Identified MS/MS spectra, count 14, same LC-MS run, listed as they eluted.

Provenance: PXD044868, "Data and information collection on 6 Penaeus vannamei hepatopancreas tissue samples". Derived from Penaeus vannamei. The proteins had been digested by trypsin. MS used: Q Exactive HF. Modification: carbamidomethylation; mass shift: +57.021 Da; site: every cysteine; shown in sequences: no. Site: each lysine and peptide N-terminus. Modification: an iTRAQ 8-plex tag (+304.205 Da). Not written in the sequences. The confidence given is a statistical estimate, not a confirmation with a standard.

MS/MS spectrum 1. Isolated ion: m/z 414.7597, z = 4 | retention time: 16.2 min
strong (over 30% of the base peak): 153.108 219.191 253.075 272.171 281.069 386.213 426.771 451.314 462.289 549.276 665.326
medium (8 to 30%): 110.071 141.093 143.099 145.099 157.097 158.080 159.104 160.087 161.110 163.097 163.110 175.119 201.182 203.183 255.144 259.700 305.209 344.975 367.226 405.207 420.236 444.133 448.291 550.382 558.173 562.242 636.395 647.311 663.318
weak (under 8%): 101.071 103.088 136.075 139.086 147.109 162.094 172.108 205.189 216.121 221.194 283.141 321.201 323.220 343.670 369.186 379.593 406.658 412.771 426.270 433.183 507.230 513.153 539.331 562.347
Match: DKAPGQK
Confidence: very likely, 90%
Theoretical neutral mass: 1655.0134 Da; Error: -2.3 ppm; Matched intensity: 17%; Taxon: Penaeus vannamei; Order not shown by the fragments: none
Fragment annotation: {"451.314": "y1", "636.395": "y3", "367.226": "y4++", "420.236": "b1", "426.771": "b2++", "462.289": "b3++", "539.331": "b5++", "562.347": "y2-NH3", "101.071": "immonium Q", "305.209": "intact tag"}

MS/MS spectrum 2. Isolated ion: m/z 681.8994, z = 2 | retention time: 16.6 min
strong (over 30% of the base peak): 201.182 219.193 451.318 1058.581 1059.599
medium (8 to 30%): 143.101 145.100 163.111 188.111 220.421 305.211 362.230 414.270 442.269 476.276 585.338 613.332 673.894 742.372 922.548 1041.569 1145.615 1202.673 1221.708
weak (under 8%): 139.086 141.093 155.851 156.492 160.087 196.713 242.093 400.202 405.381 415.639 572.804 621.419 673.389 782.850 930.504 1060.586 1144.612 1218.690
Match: GNHEGLK
Confidence: very likely, 95%
Theoretical neutral mass: 1361.7877 Da; Error: -2.5 ppm; Matched intensity: 21%; Taxon: Penaeus vannamei; Order not shown by the fragments: none
Fragment annotation: {"451.318": "y1", "621.419": "y3", "362.230": "b1", "476.276": "b2", "613.332": "b3", "742.372": "b4", "400.202": "b5++", "585.338": "a3", "673.389": "parent-NH3++", "305.211": "intact tag", "673.894": "parent-NH3++ 13C"}

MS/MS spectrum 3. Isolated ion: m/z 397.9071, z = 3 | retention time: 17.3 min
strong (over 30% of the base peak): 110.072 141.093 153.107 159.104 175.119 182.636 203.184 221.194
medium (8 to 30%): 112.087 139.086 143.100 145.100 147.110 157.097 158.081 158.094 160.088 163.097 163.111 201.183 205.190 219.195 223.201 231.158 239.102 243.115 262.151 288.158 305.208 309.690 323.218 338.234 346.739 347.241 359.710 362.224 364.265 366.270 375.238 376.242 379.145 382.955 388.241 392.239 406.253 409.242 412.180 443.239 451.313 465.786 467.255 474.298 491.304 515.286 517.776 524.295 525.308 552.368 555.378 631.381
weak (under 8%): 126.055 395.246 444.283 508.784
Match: REQVLSR
Confidence: very likely, 90%
Theoretical neutral mass: 1190.7038 Da; Error: -3.6 ppm; Matched intensity: 15%; Taxon: Penaeus vannamei; Order not shown by the fragments: E2-Q3
Fragment annotation: {"175.119": "y1", "262.151": "y2", "375.238": "y3", "474.298": "y4", "231.158": "b1++", "359.710": "b3++", "409.242": "b4++", "465.786": "b5++", "158.094": "y1-NH3", "392.239": "parent-NH3+++", "112.087": "immonium R-NH3"}

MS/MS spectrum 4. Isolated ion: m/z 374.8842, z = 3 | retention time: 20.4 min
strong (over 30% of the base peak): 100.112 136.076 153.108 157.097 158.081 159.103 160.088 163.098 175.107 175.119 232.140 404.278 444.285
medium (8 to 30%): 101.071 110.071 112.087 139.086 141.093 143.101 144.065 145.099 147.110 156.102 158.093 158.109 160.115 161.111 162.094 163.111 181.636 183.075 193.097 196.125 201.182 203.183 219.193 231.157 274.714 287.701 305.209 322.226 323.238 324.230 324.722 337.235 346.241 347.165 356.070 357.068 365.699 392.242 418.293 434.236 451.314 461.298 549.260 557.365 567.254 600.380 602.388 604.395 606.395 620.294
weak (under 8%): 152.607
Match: VVADSATR
Confidence: very likely, 90%
Theoretical neutral mass: 1121.6347 Da; Error: -3.5 ppm; Matched intensity: 12%; Taxon: Penaeus vannamei; Order not shown by the fragments: S5-T7
Fragment annotation: {"175.119": "y1", "434.236": "y4", "549.260": "y5", "620.294": "y6", "404.278": "b1", "158.093": "y1-NH3", "112.087": "immonium R-NH3", "305.209": "intact tag"}

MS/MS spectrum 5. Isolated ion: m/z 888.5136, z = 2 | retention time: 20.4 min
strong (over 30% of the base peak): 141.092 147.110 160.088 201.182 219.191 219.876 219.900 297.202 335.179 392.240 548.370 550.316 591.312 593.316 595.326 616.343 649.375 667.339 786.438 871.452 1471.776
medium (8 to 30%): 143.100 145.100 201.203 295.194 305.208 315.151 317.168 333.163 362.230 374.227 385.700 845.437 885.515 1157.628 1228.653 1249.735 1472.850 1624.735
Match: GTSVHVSNAAPK
Confidence: near certain, 99%
Theoretical neutral mass: 1775.0151 Da; Error: -1.4 ppm; Matched intensity: 22%; Order not shown by the fragments: T2-S3, S7-A9, P11-K12
Fragment annotation: {"548.370": "y2", "362.230": "b1", "550.316": "b3", "649.375": "b4", "786.438": "b5", "885.515": "b6", "1157.628": "b9", "1228.653": "b10"}

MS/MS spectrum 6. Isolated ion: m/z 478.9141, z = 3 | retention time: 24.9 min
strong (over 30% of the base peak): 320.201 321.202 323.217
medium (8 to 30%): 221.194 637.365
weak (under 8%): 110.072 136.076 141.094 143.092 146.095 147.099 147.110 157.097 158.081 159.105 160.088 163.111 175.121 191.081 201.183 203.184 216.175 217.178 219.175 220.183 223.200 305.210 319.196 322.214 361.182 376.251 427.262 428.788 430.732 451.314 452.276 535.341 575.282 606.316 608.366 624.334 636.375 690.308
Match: FVGHDVDGER
Confidence: very likely, 90%
Theoretical neutral mass: 1433.7206 Da; Error: -0.1 ppm; Matched intensity: 5%; Taxon: Penaeus vannamei; Order not shown by the fragments: V2-G3, V6-D7, G8-E9
Fragment annotation: {"175.121": "y1", "361.182": "y3", "575.282": "y5", "690.308": "y6", "452.276": "b1", "608.366": "b3", "430.732": "b5++", "110.072": "immonium H"}

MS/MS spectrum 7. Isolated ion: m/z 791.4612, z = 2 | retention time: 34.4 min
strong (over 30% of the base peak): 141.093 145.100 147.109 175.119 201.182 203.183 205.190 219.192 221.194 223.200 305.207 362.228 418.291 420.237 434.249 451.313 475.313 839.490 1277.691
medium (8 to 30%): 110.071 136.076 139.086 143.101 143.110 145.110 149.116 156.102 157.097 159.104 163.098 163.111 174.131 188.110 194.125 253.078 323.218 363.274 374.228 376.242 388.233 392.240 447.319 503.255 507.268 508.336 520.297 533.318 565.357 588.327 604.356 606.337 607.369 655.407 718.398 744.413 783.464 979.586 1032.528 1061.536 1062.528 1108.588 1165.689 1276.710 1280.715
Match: EVAGGWQVK
Confidence: very likely, 90%
Theoretical neutral mass: 1580.9136 Da; Error: -3.6 ppm; Matched intensity: 11%; Taxon: Penaeus vannamei; Order not shown by the fragments: W6-Q7
Fragment annotation: {"451.313": "y1", "434.249": "b1", "533.318": "b2", "604.356": "b3", "718.398": "b5", "1032.528": "b7", "305.207": "intact tag"}

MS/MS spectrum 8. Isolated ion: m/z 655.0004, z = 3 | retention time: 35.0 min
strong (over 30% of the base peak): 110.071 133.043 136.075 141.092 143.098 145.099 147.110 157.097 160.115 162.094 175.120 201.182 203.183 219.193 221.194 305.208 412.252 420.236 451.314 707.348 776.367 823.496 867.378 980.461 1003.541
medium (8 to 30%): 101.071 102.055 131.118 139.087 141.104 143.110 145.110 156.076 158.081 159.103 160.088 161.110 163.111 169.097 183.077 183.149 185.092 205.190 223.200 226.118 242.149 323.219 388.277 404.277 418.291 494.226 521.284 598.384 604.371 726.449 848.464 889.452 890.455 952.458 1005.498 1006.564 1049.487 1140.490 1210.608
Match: DTGECLCPAGFK
Confidence: near certain, 99%
Theoretical neutral mass: 1961.9800 Da; Error: -0.3 ppm; Matched intensity: 31%; Taxon: Penaeus vannamei; Order not shown by the fragments: G3-E4, A9-G10
Fragment annotation: {"451.314": "y1", "598.384": "y2", "726.449": "y4", "823.496": "y5", "412.252": "y5++", "420.236": "b1", "521.284": "b2", "707.348": "b4", "867.378": "b5", "980.461": "b6", "1140.490": "b7", "226.118": "int PAG", "102.055": "immonium E", "133.043": "immonium C(cam)", "305.208": "intact tag"}

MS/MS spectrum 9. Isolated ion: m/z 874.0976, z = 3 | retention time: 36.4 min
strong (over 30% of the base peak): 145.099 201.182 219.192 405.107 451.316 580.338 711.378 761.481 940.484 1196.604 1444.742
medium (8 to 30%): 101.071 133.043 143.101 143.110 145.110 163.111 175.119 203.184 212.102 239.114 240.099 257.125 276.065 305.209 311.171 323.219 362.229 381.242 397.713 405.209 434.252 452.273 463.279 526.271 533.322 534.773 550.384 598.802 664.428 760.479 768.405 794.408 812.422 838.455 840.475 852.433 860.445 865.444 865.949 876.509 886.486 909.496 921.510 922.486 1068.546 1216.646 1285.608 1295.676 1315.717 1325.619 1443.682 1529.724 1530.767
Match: FQMTQQQVCDECPNVK
Confidence: near certain, 99%
Theoretical neutral mass: 2619.2705 Da; Error: +0.2 ppm; Matched intensity: 45%; Taxon: Penaeus vannamei; Order not shown by the fragments: C9-E11
Fragment annotation: {"451.316": "y1", "550.384": "y2", "664.428": "y3", "761.481": "y4", "381.242": "y4++", "921.510": "y5", "1325.619": "y8", "452.273": "b1", "580.338": "b2", "711.378": "b3", "812.422": "b4", "940.484": "b5", "1068.546": "b6", "1196.604": "b7", "1295.676": "b8", "794.408": "b4-H2O", "922.486": "b5-H2O", "311.171": "int PNV", "405.107": "int CDE", "101.071": "immonium Q", "133.043": "immonium C(cam)", "305.209": "intact tag"}

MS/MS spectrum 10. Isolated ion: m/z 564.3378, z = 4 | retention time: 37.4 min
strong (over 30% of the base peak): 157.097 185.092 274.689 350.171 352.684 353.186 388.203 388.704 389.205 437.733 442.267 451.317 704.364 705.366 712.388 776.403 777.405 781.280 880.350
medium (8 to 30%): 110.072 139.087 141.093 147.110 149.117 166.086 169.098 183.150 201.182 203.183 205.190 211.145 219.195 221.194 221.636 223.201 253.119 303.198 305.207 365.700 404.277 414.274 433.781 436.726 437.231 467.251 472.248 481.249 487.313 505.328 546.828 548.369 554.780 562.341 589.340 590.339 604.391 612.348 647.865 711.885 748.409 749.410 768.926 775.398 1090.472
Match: EKPEMAELIGPK
Confidence: very likely, 90%
Theoretical neutral mass: 2253.3171 Da; Error: +2.2 ppm; Matched intensity: 14%; Taxon: Penaeus vannamei; Order not shown by the fragments: E1-K2, P3-E4
Fragment annotation: {"451.317": "y1", "548.369": "y2", "274.689": "y2++", "303.198": "y3++", "433.781": "b2++", "546.828": "b4++", "612.348": "b5++", "647.865": "b6++", "712.388": "b7++", "768.926": "b8++"}

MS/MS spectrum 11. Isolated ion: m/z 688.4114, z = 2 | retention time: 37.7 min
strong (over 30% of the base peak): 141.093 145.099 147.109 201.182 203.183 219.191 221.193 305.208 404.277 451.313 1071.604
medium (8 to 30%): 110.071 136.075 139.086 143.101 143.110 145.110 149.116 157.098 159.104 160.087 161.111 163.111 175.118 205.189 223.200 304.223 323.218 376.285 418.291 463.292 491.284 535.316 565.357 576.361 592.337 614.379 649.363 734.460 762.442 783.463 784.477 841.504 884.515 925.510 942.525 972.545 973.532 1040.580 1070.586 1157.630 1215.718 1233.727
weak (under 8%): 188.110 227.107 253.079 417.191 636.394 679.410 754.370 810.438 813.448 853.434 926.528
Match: VMGGLYK
Confidence: near certain, 99%
Theoretical neutral mass: 1374.8155 Da; Error: -5.2 ppm; Matched intensity: 29%; Order not shown by the fragments: none
Fragment annotation: {"451.313": "y1", "614.379": "y2", "784.477": "y4", "841.504": "y5", "972.545": "y6", "404.277": "b1", "535.316": "b2", "592.337": "b3", "649.363": "b4", "762.442": "b5", "925.510": "b6", "376.285": "a1", "679.410": "parent-H2O++", "136.075": "immonium Y", "305.208": "intact tag"}

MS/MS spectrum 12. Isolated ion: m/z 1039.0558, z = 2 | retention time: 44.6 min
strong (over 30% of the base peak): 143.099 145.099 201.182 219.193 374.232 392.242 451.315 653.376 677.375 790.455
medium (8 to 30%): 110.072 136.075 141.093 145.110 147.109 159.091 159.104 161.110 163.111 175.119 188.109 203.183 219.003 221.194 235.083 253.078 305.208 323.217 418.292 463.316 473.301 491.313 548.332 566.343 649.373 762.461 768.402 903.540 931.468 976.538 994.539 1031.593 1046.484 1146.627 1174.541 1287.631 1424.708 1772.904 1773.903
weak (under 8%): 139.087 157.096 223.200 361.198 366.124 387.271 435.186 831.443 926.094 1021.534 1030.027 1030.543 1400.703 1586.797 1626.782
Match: SVGEIIQDYDSDK
Confidence: near certain, 99%
Theoretical neutral mass: 2076.0836 Da; Error: +6.5 ppm; Matched intensity: 46%; Taxon: Penaeus vannamei; Order not shown by the fragments: none
Fragment annotation: {"451.315": "y1", "566.343": "y2", "653.376": "y3", "768.402": "y4", "931.468": "y5", "1046.484": "y6", "1174.541": "y7", "1287.631": "y8", "1400.703": "y9", "1586.797": "y11", "392.242": "b1", "491.313": "b2", "548.332": "b3", "677.375": "b4", "790.455": "b5", "903.540": "b6", "1031.593": "b7", "1146.627": "b8", "1424.708": "b10", "1626.782": "b12", "473.301": "b2-H2O", "463.316": "a2", "762.461": "a5", "1030.027": "parent-H2O++", "1030.543": "parent-NH3++", "157.096": "int VG", "136.075": "immonium Y"}

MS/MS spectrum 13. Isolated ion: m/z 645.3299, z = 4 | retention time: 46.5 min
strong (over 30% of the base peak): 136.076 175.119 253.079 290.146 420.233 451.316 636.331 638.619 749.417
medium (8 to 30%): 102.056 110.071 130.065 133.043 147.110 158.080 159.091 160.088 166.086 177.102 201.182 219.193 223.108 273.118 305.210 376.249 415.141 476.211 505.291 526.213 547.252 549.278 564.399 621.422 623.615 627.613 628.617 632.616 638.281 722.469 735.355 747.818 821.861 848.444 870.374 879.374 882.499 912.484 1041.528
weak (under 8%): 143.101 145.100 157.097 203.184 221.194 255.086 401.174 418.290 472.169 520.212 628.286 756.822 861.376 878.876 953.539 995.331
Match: AEMLYEGPSDDLACTGIK
Confidence: near certain, 99%
Theoretical neutral mass: 2577.2916 Da; Error: -0.4 ppm; Matched intensity: 33%; Order not shown by the fragments: G7-L12
Fragment annotation: {"451.316": "y1", "564.399": "y2", "621.422": "y3", "722.469": "y4", "882.499": "y5", "953.539": "y6", "376.249": "b1", "505.291": "b2", "636.331": "b3", "749.417": "b4", "912.484": "b5", "1041.528": "b6", "102.056": "immonium E", "133.043": "immonium C(cam)", "136.076": "immonium Y", "305.210": "intact tag"}

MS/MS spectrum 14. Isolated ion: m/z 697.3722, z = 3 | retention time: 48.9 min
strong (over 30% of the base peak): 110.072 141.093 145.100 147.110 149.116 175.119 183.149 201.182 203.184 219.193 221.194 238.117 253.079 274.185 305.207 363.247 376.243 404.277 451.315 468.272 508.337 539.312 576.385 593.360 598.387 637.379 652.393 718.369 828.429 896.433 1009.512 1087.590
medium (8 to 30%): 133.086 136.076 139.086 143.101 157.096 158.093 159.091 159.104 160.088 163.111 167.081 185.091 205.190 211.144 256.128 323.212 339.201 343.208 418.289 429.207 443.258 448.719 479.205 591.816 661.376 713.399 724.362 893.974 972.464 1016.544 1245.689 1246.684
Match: VTDEM(+15.99)LLEAMEGK
Confidence: very likely, 90%
Theoretical neutral mass: 2089.0897 Da; Error: +2.4 ppm; Matched intensity: 14%; Taxon: Penaeus vannamei; Order not shown by the fragments: T2-M5, L7-M10
Fragment annotation: {"451.315": "y1", "508.337": "y2", "637.379": "y3", "404.277": "b1", "896.433": "b5", "1009.512": "b6"}